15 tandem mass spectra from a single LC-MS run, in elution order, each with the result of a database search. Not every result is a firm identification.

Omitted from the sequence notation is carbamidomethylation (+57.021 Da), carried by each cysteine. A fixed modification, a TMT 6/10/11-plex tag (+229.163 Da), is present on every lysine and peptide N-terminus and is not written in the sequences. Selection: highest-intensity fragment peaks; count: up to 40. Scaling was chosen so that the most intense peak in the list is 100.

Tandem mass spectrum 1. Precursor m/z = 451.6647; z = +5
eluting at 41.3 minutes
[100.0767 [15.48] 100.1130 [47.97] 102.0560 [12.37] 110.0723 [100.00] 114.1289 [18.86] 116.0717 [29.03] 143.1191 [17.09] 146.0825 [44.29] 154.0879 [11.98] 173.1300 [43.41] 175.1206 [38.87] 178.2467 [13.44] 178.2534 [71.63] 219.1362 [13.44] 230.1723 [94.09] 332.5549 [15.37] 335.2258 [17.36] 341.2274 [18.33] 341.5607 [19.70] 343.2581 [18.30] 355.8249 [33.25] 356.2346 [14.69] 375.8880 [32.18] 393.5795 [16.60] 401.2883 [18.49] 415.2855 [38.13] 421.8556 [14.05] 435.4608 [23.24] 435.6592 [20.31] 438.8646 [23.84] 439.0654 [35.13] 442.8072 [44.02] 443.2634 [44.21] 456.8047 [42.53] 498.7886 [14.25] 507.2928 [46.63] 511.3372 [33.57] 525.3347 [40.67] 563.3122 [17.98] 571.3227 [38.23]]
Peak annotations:
175.12 y1
335.23 y3 2+
443.26 y5 2+
507.29 y6 2+
571.32 y7 2+
343.26 b1
415.29 b3 2+
438.86 precursor-CH4SO 5+
102.06 imm. E
110.07 imm. H
230.17 whole tag
439.07 precursor-CH4SO 5+ isotope
ID: IEKM(ox)HQQSEHKR
Estimated confidence: 0.80
Not ruled out: none

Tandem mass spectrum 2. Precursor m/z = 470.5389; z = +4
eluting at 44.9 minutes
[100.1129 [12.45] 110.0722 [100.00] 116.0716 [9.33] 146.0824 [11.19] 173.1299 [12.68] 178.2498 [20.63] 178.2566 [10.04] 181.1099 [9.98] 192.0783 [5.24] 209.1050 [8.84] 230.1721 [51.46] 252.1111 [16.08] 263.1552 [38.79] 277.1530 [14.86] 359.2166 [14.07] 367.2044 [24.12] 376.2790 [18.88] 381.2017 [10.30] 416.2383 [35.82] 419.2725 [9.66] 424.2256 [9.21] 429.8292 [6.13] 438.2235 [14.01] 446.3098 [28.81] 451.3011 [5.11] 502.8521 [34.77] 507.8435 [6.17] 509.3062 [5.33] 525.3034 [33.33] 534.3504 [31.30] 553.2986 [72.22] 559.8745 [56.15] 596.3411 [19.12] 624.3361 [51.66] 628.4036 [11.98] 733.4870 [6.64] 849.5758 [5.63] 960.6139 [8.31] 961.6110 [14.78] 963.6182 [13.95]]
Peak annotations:
376.28 y1
534.35 y3
446.31 y4 2+
502.85 y5 2+
559.87 y6 2+
628.40 y7 2+
419.27 y7 3+
359.22 b1
416.24 b2
553.30 b3
277.15 b3 2+
624.34 b4
381.20 b5 2+
438.22 b6 2+
525.30 a3
596.34 a4
181.11 internal HA-CO
209.11 internal HA
252.11 internal HN
110.07 imm. H
230.17 whole tag
ID: EGHAHNIKSAK
Estimated confidence: 0.99
Not ruled out: none
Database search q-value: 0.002
Organism: Desulfitobacterium hafniense
Stretches of unproven order: S9-A10

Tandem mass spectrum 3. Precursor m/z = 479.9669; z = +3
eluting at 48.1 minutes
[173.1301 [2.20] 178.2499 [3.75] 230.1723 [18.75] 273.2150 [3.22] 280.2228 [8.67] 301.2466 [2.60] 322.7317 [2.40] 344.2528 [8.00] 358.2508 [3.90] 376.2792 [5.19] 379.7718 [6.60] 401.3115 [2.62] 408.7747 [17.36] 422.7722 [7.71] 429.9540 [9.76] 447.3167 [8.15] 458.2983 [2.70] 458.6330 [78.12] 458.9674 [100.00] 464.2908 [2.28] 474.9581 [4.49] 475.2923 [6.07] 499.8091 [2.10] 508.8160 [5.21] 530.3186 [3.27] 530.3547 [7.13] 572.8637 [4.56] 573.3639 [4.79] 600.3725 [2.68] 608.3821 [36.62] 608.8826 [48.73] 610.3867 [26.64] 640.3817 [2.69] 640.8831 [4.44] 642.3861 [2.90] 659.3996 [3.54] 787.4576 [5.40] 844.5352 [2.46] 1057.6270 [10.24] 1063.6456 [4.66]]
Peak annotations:
376.28 y1
447.32 y2
322.73 b2 2+
358.25 b3 2+
844.54 b4
422.77 b4 2+
530.35 y3-CH4SO
659.40 y4-CH4SO
787.46 y6-CH4SO
458.63 precursor-CH4SO 3+
230.17 whole tag
458.97 precursor-CH4SO 3+ isotope
ID: KGAEM(ox)AK
Estimated confidence: 0.80
Not ruled out: none

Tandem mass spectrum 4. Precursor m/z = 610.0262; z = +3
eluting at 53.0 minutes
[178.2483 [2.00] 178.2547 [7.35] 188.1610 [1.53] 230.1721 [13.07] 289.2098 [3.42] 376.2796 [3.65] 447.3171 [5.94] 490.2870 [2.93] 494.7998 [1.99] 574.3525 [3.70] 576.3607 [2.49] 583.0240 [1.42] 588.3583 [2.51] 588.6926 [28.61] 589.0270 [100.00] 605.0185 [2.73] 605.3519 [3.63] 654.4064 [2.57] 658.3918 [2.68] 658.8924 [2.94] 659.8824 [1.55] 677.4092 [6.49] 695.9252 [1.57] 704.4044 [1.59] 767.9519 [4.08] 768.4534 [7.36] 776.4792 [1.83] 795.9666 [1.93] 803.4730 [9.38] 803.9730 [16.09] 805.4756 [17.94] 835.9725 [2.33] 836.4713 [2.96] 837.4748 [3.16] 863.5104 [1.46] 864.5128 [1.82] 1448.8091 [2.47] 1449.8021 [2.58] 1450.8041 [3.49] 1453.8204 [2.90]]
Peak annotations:
376.28 y1
447.32 y2
576.36 y3
677.41 y4
776.48 y5
863.51 y6
654.41 y8 2+
289.21 a1
588.69 precursor-CH4SO 3+
230.17 whole tag
ID: SGM(ox)SKSVTEAK
Estimated confidence: 0.90
Not ruled out: none
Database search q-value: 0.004
Organism: Desulfitobacterium hafniense
Stretches of unproven order: S1-M3, S4-K5

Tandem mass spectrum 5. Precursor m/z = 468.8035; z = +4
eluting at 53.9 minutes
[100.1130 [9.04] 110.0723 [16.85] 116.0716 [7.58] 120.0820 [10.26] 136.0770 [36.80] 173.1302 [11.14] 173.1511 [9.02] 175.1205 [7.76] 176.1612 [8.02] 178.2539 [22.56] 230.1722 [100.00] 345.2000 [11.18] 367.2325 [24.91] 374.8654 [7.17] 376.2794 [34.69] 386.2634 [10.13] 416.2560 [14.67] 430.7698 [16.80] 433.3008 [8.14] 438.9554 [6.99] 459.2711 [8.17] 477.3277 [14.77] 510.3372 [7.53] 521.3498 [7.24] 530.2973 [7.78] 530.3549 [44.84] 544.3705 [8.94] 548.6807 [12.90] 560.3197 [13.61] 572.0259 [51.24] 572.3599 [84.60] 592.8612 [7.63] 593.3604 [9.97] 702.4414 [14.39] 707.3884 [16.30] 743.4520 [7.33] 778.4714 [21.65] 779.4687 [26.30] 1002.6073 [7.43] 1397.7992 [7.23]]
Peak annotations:
376.28 y1
433.30 y2
530.35 y3
521.35 y6 2+
345.20 b1
416.26 b3 2+
230.17 whole tag
ID: DKEGPKPGK
Estimated confidence: 0.95
Not ruled out: none
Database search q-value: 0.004
Organism: Desulfitobacterium hafniense
Stretches of unproven order: K2-E3, G4-K6

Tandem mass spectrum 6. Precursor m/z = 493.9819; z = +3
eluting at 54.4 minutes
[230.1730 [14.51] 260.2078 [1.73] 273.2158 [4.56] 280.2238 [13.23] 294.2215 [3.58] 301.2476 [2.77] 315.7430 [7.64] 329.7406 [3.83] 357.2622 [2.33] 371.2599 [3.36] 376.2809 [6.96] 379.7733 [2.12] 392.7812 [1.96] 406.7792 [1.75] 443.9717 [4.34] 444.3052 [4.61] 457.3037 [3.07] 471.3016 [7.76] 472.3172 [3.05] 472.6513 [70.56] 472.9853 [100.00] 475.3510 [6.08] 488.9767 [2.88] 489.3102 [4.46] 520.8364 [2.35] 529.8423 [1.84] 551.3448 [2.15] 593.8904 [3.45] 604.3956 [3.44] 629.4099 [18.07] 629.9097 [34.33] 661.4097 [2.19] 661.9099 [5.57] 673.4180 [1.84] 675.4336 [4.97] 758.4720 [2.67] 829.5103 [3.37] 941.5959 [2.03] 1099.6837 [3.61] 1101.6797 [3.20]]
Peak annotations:
376.28 y1
475.35 y2
604.40 y3
675.43 y4
294.22 b1 2+
329.74 b2 2+
758.47 y5-CH4SO
829.51 y6-CH4SO
941.60 b5-CH4SO
472.65 precursor-CH4SO 3+
230.17 whole tag
472.99 precursor-CH4SO 3+ isotope
ID: KAM(ox)AEVK
Estimated confidence: 0.90
Not ruled out: none
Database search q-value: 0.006
Organism: Desulfitobacterium hafniense
Stretches of unproven order: none

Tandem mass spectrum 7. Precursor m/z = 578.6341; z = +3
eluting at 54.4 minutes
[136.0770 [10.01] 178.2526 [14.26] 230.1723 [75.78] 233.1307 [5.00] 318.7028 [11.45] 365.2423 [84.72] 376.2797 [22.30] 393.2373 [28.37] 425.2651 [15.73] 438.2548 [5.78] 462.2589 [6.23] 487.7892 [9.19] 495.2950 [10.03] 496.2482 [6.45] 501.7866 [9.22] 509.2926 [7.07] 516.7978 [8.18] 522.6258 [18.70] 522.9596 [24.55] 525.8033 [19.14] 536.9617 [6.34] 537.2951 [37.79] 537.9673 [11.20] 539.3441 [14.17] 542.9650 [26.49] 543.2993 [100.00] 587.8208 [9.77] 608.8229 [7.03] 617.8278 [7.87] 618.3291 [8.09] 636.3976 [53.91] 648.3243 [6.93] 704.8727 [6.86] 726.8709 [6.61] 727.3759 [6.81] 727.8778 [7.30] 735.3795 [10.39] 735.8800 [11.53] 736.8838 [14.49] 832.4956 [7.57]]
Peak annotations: none
ID: no confident match

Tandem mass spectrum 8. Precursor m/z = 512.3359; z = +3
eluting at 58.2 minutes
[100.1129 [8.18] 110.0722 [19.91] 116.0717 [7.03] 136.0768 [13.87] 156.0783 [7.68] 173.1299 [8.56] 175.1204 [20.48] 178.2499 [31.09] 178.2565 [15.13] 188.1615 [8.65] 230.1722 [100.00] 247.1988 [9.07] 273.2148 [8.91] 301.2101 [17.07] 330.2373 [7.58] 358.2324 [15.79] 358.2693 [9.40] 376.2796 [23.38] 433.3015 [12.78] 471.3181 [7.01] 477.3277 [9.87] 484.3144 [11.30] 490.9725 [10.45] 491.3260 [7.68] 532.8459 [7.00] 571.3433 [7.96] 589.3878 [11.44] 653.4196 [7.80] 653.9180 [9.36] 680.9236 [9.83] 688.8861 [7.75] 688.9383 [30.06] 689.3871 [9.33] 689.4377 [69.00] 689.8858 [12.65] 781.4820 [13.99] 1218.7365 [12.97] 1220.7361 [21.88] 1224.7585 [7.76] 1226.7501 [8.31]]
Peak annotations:
376.28 y1
477.33 y2
532.85 y5 2+
589.39 y6 2+
358.23 b1
471.32 b2
358.27 y1-H2O
330.24 a1
230.17 whole tag
ID: QITKETK
Estimated confidence: 0.65
Not ruled out: none

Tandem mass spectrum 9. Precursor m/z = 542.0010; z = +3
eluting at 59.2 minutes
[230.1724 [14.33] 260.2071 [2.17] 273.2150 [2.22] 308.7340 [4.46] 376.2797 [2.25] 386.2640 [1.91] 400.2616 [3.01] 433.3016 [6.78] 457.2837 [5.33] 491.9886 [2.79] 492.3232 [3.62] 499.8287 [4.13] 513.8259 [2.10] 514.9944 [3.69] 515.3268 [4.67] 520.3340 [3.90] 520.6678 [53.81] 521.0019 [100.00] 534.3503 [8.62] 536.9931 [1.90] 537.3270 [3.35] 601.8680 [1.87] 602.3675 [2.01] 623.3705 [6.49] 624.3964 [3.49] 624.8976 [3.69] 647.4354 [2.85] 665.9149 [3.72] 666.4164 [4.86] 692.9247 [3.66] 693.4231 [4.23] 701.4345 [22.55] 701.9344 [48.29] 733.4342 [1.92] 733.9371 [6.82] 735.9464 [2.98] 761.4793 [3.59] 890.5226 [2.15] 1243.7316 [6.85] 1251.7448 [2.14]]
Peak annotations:
376.28 y1
433.30 y2
534.35 y3
647.44 y4
761.48 y5
890.52 y6
624.40 y7 2+
520.67 precursor-CH4SO 3+
230.17 whole tag
521.00 precursor-CH4SO 3+ isotope
624.90 y7 2+ isotope
ID: M(ox)KENLTGK
Estimated confidence: 0.90
Not ruled out: none
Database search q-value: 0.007
Organism: Desulfitobacterium hafniense
Stretches of unproven order: none

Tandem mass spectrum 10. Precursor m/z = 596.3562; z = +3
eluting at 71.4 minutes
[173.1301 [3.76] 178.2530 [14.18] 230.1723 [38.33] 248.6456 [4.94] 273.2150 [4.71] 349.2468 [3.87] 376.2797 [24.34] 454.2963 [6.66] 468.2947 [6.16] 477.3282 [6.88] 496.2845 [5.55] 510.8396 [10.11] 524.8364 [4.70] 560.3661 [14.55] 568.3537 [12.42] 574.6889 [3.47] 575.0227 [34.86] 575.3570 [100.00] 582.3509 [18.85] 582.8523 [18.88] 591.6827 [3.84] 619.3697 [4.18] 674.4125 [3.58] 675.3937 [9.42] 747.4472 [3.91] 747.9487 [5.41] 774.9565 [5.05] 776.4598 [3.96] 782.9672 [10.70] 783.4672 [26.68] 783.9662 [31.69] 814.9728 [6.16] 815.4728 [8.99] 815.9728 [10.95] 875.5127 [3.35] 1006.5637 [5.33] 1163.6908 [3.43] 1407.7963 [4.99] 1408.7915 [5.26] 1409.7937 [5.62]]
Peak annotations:
376.28 y1
477.33 y2
468.29 b4 2+
524.84 b5 2+
1163.69 b6
582.35 b6 2+
560.37 y3-CH4SO
675.39 y4-CH4SO
875.51 y6-CH4SO
349.25 a1
575.02 precursor-CH4SO 3+
230.17 whole tag
582.85 b6 2+ isotope
ID: FKNSLDM(ox)TK
Estimated confidence: 0.85
Not ruled out: none
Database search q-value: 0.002
Organism: Desulfitobacterium hafniense
Stretches of unproven order: F1-S4

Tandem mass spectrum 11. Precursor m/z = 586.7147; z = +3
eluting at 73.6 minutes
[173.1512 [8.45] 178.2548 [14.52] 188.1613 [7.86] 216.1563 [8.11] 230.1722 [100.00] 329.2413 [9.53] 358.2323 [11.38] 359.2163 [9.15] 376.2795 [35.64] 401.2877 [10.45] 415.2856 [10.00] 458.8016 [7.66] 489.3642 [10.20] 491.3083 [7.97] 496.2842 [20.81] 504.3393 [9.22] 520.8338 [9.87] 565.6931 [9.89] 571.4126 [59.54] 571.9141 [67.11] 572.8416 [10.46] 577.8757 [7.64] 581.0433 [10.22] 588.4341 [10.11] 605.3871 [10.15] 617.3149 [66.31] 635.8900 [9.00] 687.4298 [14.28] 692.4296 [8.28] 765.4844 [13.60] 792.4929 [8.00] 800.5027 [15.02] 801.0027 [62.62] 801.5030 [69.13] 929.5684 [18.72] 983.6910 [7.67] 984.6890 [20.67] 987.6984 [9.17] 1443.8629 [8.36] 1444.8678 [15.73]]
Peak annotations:
376.28 y1
489.36 y2
588.43 y3
571.41 y6 2+
358.23 b1
617.31 b4
581.04 precursor-NH3 3+
230.17 whole tag
571.91 y6 2+ isotope
ID: QGSDPVKVLK
Estimated confidence: 0.85
Not ruled out: none
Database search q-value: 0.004
Organism: Desulfitobacterium hafniense
Stretches of unproven order: G2-D4, P5-K7

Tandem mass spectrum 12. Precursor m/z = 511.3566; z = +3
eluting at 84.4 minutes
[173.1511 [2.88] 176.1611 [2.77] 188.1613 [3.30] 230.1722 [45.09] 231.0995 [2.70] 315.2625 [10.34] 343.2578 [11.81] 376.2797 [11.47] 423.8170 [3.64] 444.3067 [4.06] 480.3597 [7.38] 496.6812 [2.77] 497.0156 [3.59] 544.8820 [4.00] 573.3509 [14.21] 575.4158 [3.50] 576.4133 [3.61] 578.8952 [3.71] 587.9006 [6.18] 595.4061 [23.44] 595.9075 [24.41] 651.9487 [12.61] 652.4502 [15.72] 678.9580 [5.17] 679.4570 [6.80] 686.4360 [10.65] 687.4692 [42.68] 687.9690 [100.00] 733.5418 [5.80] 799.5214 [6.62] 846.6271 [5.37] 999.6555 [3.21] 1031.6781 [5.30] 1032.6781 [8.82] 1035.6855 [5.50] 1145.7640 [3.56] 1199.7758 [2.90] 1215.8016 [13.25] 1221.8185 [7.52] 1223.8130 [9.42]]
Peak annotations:
376.28 y1
733.54 y2
846.63 y3
423.82 y3 2+
480.36 y4 2+
544.88 y5 2+
595.41 y6 2+
343.26 b1
444.31 b2
573.35 b3
686.44 b4
799.52 b5
578.90 b6 2+
315.26 a1
230.17 whole tag
595.91 y6 2+ isotope
ID: ITEIIKK
Estimated confidence: 0.95
Not ruled out: none
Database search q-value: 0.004
Organism: Desulfitobacterium hafniense
Stretches of unproven order: none

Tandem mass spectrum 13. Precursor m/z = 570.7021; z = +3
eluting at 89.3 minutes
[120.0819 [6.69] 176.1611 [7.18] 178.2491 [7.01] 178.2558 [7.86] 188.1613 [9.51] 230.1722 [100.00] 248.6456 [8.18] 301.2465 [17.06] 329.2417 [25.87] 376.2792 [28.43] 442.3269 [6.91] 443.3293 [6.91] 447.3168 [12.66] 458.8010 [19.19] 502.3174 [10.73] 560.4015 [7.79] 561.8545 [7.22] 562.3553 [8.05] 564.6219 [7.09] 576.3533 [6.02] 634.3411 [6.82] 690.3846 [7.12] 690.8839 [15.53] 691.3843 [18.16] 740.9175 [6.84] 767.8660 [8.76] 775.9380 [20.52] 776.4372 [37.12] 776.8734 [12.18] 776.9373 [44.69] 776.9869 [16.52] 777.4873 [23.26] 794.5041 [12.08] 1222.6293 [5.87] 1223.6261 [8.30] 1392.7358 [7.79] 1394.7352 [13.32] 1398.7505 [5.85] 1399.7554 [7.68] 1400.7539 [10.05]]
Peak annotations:
376.28 y1
447.32 y2
560.40 y3
794.50 y5
458.80 b4 2+
502.32 b5 2+
120.08 imm. F
230.17 whole tag
ID: KTIDSFLAK
Estimated confidence: 0.90
Not ruled out: none
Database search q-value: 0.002
Organism: Desulfitobacterium hafniense
Stretches of unproven order: K1-D4

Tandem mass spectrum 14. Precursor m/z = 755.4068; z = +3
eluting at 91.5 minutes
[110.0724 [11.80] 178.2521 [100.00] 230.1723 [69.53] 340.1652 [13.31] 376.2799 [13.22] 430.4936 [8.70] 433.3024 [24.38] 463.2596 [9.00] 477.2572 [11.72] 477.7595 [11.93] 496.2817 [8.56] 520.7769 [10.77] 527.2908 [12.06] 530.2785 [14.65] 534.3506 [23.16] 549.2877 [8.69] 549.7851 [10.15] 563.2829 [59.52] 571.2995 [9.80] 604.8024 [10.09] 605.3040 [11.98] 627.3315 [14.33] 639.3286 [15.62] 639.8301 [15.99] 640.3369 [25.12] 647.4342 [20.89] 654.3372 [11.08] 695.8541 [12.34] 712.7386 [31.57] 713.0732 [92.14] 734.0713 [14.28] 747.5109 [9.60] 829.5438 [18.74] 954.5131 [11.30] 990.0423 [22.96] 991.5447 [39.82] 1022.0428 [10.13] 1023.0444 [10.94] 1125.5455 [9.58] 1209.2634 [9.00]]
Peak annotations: none
ID: no peptide assigned

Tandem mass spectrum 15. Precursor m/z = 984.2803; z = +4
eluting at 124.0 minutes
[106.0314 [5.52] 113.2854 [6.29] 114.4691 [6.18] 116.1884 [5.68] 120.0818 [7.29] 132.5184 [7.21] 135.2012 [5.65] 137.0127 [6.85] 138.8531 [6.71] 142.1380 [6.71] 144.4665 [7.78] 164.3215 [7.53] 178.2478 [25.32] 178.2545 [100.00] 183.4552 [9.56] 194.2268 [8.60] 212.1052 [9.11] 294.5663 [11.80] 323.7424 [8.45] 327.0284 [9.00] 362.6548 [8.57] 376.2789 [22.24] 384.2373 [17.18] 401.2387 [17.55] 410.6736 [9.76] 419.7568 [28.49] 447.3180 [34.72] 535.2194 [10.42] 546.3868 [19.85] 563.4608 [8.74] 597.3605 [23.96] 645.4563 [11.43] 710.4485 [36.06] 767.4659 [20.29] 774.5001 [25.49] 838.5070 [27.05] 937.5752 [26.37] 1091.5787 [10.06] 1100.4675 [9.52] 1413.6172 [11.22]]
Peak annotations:
376.28 y1
447.32 y2
546.39 y3
645.46 y4
774.50 y5
401.24 b2
597.36 b4
710.45 b5
767.47 b6
838.51 b7
937.58 b8
212.11 internal NP
120.08 imm. F
ID: GNPVIGAVSTSADFLVIAGDDPNGNAYDSIEVVAK
Estimated confidence: 0.90
Not ruled out: none
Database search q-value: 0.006
Organism: Desulfitobacterium hafniense
Stretches of unproven order: G1-N2, P3-V4, S9-I30

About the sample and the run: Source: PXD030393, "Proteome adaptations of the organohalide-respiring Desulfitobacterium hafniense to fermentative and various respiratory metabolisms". Derived from Desulfitobacterium hafniense DCB-2. Proteins were proteolysed with trypsin. Acquisition details: instrument Orbitrap Fusion Lumos, fragmentation HCD.